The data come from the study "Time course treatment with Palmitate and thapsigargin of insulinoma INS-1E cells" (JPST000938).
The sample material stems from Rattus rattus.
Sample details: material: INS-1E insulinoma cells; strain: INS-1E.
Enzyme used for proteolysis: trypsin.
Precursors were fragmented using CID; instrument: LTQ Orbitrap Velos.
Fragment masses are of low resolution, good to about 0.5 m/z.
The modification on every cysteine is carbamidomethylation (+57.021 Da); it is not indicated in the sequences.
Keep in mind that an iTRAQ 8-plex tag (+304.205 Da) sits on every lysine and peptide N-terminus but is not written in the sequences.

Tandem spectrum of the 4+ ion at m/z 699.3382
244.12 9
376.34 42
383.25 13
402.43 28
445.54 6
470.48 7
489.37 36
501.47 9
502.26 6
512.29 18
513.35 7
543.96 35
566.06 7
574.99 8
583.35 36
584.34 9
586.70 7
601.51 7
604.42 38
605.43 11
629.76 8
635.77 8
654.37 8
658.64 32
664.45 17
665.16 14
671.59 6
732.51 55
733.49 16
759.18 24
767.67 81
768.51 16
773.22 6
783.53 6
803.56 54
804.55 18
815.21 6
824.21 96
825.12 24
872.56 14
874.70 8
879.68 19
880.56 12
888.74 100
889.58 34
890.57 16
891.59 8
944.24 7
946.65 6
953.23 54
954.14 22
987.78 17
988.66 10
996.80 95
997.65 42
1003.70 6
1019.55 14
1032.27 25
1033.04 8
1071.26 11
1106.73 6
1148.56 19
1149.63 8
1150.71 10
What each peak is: {"383.25": "y3 +AHR", "512.29": "y4 +E", "583.35": "y5 +A", "654.37": "y6 +A", "783.53": "y7 +E", "470.48": "y8^2 +R", "601.51": "y10^2 +DF", "658.64": "y11^2 +N", "767.67": "y12^2 +W[Dioxidation]", "824.21": "y13^2 +I", "888.74": "y14^2 +E", "953.23": "y15^2 +E", "635.77": "y15^3", "996.80": "y16^2 +S", "1032.27": "y17^2 +A", "376.34": "b1 +A", "489.37": "b2 +L", "604.42": "b3 +D", "732.51": "b4 +Q", "803.56": "b5 +A", "402.43": "b5^2", "1019.55": "b7 +SE", "1148.56": "b8 +E", "1071.26": "b15^2", "1106.73": "b16^2 +A", "879.68": "y14-H2O^2", "872.56": "b6-H2O", "513.35": "y4+i", "584.34": "y5+i", "605.43": "b3+i", "733.49": "b4+i", "804.55": "b5+i", "1149.63": "b8+i"}
Matches:
#1 ALDQASEEIW[Dioxidation]NDFREAAEAHR [fairly confident, 90%]
Formula: C112[13C]7H180N35[15N]O42 | Precursor mass error: -0.9 ppm | Bonds covered: 17 of 20 | Measured neutral mass: 2793.324 Da | Order taken from the database: D12-F13, A19-R21